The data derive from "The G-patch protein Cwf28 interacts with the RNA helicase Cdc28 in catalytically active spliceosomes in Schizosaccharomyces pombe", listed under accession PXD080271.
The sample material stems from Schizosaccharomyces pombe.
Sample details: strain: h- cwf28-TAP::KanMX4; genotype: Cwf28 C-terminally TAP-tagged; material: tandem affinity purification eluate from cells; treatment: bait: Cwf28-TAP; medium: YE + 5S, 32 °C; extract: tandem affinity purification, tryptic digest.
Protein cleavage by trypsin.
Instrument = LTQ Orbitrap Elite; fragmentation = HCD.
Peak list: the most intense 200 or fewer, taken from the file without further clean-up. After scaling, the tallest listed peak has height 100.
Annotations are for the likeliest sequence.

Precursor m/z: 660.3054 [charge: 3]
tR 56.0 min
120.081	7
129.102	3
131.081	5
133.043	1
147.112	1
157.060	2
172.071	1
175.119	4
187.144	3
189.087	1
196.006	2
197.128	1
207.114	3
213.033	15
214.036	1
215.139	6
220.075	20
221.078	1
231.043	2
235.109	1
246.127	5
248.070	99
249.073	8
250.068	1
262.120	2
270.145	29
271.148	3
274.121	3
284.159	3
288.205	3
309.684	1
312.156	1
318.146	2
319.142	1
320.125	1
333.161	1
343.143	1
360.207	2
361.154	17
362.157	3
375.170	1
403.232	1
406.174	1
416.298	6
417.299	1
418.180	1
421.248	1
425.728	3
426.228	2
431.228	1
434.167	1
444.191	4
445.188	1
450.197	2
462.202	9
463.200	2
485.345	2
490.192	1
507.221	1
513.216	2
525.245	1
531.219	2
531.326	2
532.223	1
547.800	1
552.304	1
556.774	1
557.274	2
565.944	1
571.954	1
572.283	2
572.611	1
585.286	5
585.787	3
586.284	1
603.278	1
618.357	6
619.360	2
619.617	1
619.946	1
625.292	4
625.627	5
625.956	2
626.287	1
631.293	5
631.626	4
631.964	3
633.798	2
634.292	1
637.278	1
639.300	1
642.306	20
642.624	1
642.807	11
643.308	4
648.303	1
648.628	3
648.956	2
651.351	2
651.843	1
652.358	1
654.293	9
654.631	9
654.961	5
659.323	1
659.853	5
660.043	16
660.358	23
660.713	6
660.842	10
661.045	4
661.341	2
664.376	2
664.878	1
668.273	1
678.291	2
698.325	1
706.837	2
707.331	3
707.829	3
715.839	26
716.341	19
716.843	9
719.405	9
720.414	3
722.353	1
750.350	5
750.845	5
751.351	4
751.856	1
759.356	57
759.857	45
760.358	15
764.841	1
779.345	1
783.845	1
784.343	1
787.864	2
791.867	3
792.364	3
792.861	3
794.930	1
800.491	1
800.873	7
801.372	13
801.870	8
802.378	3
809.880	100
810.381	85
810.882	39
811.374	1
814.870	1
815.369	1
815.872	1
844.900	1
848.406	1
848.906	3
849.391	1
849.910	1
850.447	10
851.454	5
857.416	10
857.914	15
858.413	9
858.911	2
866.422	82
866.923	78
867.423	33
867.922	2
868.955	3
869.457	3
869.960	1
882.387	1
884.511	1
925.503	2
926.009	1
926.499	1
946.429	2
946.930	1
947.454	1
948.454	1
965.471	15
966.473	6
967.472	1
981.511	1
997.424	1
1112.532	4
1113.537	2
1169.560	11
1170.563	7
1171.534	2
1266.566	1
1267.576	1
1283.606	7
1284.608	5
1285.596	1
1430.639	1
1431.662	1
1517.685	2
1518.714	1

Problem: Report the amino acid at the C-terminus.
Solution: Arginine [R].

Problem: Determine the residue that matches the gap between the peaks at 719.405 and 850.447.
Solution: Difference 131.042, in line with methionine (M) (residue mass 131.040).

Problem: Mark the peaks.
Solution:
  175.12 y1 +R
  288.21 y2 +L
  416.30 y3 +K
  531.33 y4 +D
  618.36 y5 +S
  309.68 y5^2
  719.41 y6 +T
  360.21 y6^2
  850.45 y7 +M
  425.73 y7^2
  965.47 y8 +D
  1112.53 y9 +F
  556.77 y9^2
  1169.56 y10 +G
  585.29 y10^2
  1283.61 y11 +N
  642.31 y11^2
  715.84 y12^2 +F
  759.36 y13^2 +S
  809.88 y14^2 +T
  866.42 y15^2 +L
  946.43 y16^2 +C(cam)
  631.29 y16^3
  248.07 b2 +SC(cam)
  361.15 b3 +L
  462.20 b4 +T
  947.45 y8-18
  948.45 y8-17
  633.80 y11-17^2
  706.84 y12-18^2
  707.33 y12-17^2
  750.35 y13-18^2
  750.85 y13-17^2
  800.87 y14-18^2
  801.37 y14-17^2
  857.42 y15-18^2
  857.91 y15-17^2
  343.14 b3-18
  444.19 b4-18
  531.22 b5-18
  678.29 b6-18
  220.08 a2
  333.16 a3
  172.07 NG internal
  187.14 LT-28 internal
  189.09 TS internal
  197.13 LT-18 internal
  207.11 SF-28 internal
  215.14 LT internal
  235.11 SF internal
  246.13 C(cam)L-28 internal
  262.12 FN internal
  274.12 C(cam)L internal
  319.14 FNG internal
  320.13 GFD internal
  375.17 C(cam)LT internal
  406.17 SFNG internal
  434.17 NGFD internal
  450.20 TSFN internal
  120.08 imm. F
  133.04 imm. C(cam)
  221.08 a2 M+1
  249.07 b2 M+1
  362.16 b3 M+1
  417.30 y3 M+1
  426.23 y7^2 M+1
  532.22 b5-18 M+1
  557.27 y9^2 M+1
  585.79 y10^2 M+1
  586.28 y10^2 M+2
  619.36 y5 M+1
  631.63 y16^3 M+1
  631.96 y16^3 M+2
  642.81 y11^2 M+1
  643.31 y11^2 M+2
  707.83 y12-17^2 M+1
  716.34 y12^2 M+1
  716.84 y12^2 M+2
  720.41 y6 M+1
  751.35 y13-17^2 M+1
  751.86 y13-17^2 M+2
  759.86 y13^2 M+1
  760.36 y13^2 M+2
  801.87 y14-17^2 M+1
  802.38 y14-17^2 M+2
  810.38 y14^2 M+1
  810.88 y14^2 M+2
  851.45 y7 M+1
  858.41 y15-17^2 M+1
  858.91 y15-17^2 M+2
  866.92 y15^2 M+1
  867.42 y15^2 M+2
  867.92 y15^2 M+3
  946.93 y16^2 M+1
  966.47 y8 M+1
  967.47 y8 M+2
  1113.54 y9 M+1
  1170.56 y10 M+1
  1284.61 y11 M+1

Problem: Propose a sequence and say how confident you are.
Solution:
1) SC(cam)LTSFNGFDMTSDKLR 99%